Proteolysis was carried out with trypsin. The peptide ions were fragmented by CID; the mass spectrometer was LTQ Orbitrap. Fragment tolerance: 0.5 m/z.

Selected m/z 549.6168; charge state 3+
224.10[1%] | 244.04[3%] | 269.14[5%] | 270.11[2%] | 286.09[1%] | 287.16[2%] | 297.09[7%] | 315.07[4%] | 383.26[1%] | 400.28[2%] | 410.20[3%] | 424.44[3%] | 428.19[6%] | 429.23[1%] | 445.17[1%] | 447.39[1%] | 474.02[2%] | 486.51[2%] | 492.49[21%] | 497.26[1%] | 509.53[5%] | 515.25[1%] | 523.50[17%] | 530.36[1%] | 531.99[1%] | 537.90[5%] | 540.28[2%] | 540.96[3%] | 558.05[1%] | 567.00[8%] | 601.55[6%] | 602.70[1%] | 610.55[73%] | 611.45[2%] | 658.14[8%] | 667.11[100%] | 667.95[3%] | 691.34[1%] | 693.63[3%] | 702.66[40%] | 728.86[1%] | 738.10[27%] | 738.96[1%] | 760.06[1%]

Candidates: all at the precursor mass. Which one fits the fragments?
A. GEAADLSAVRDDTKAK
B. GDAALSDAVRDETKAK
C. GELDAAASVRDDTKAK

Select B (GDAALSDAVRDETKAK). The counts of b and y ions that match are 3 for A, 15 for B and 3 for C.

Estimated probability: 0.99
Fragment assignments: 424.44: y7++, 474.02: y8++, 509.53: y9++, 567.00: y10++, 610.55: y11++, 667.11: y12++, 702.66: y13++, 738.10: y14++, 492.49: y14+++, 244.04: b3, 315.07: b4, 428.19: b5, 297.09: b4-H2O, 410.20: b5-H2O, 658.14: y12-H2O++ or y12-NH3++, 429.23: b5 isotope